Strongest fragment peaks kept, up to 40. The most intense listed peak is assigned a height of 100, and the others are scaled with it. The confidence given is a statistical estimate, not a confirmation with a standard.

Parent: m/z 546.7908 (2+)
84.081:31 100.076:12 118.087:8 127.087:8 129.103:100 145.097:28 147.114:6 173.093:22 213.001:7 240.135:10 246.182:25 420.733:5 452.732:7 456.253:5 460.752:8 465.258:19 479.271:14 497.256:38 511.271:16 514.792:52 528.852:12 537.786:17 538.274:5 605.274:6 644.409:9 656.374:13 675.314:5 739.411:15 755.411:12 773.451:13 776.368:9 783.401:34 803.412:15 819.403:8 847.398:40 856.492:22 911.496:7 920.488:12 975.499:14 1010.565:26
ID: ATM[+15.9949]ERLEKV 99%
Precursor mass error: +2.3 ppm | Species: Homo sapiens | Measured neutral mass: 1091.567 Da | Order not fixed by the main ion series: L6-E7
Assignments: imm K-NH3 (84.081) | y1-H2O (100.076) | y1 (118.087) | a2 (145.097) | b2 (173.093) | y2 (246.182) | y7 2+ (460.752) | y8-CH4SO 2+ (479.271) | y8 2+ (511.271) | precursor-CH4SO 2+ (514.792) | precursor-H2O 2+ (537.786) | precursor-NH3 2+ (538.274) | b5 (605.274) | y5 (644.409) | y6 (773.451) | b7-CH4SO (783.401) | a7 (819.403) | b7 (847.398) | y7-CH4SO (856.492) | b8-CH4SO (911.496) | y7 (920.488) | b8 (975.499)

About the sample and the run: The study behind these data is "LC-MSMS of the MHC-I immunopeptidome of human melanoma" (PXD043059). The biological material was derived from Homo sapiens. Conditions of this sample: extract: MHC class I immunoprecipitated peptides. Prep note: protease digestion skipped. Instrument of acquisition: orbitrap.